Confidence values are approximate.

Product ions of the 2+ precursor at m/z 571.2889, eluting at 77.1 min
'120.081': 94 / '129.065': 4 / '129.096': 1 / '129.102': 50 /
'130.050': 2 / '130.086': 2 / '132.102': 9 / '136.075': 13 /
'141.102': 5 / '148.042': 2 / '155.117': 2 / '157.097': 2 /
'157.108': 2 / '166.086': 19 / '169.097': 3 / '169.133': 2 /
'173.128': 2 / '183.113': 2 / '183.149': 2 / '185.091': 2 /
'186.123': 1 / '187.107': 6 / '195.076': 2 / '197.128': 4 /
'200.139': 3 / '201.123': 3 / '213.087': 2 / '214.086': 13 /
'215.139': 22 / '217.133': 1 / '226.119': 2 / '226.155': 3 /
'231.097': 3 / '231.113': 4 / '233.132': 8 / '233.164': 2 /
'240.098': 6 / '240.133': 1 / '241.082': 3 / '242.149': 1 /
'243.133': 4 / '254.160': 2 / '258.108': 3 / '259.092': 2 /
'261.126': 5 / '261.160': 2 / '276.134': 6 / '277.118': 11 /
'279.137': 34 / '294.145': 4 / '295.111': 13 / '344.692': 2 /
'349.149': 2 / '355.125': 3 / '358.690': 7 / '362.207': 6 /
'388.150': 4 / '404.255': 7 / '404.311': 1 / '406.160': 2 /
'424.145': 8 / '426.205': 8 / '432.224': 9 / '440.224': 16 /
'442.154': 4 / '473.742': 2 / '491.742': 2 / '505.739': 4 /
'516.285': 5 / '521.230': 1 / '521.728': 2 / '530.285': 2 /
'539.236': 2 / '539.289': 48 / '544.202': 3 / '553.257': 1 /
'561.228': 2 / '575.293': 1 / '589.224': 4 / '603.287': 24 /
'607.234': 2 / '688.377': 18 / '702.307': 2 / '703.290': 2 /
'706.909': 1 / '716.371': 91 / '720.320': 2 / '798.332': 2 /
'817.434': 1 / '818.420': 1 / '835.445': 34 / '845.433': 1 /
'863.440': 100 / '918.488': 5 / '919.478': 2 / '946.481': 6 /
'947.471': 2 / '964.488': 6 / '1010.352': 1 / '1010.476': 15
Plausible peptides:
1. RPADYLFM[Oxidation]L (very high, 99%)
Mass error: -0.5 ppm | Share of listed intensity explained: 68% | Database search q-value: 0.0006 | Protein: Derlin-1 (DERL1, Q9BUN8) | Organism: Homo sapiens | Measured neutral mass: 1140.563 Da | Stretches of unproven order: R1-P2, A3-D4
Fragment matches:
120.08 imm(F)
132.10 y1+
136.08 imm(Y)
141.10 int PA-CO
169.10 int PA
215.14 y2-CH4SO+
233.16 int LF-CO
254.16 b2+
261.13 y2-H2O+
261.16 int LF
279.14 y2+
295.11 int FM[Oxidation]
358.69 b6++
362.21 y3-CH4SO+
426.21 y3+
432.22 b7++
440.22 b4+
505.74 b8++
539.29 y4+
575.29 a5+
603.29 b5+
688.38 a6+
716.37 b6+
835.45 a7+
845.43 b7-H2O+
863.44 b7+
946.48 b8-CH4SO+
1010.48 b8+

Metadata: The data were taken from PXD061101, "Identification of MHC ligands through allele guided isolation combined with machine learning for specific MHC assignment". The specimen is from Homo sapiens. Experimental condition: strain: LP-1; material: cell line MHC class I immunopeptides; extract: sequential acetonitrile elution (mix). These are peptides measured without any protease digest. How were the spectra acquired? On Q Exactive, using HCD.